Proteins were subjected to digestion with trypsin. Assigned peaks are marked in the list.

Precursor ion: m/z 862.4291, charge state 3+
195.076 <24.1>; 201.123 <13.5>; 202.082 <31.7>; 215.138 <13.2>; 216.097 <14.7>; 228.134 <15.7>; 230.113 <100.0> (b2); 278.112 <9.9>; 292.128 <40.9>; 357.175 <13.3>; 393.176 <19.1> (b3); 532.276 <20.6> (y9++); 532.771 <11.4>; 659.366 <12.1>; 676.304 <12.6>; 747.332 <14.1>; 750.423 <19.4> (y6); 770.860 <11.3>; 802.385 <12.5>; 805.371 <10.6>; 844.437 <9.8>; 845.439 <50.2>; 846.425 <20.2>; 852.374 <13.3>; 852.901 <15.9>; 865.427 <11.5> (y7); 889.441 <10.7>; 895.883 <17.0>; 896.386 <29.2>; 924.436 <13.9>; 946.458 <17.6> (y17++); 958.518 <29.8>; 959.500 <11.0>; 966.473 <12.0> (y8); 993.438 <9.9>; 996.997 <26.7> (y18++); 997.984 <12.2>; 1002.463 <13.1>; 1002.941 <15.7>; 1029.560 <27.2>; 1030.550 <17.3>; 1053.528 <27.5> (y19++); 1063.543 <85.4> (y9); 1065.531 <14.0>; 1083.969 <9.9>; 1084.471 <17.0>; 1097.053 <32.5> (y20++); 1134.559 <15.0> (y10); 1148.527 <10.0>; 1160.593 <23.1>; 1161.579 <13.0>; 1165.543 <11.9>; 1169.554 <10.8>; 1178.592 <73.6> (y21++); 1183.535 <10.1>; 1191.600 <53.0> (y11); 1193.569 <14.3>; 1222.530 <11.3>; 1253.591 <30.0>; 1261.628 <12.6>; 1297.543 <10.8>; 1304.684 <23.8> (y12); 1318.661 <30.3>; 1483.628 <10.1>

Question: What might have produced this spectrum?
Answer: TQYSLTDDQTKLGAPTDFEVTVR, 0.99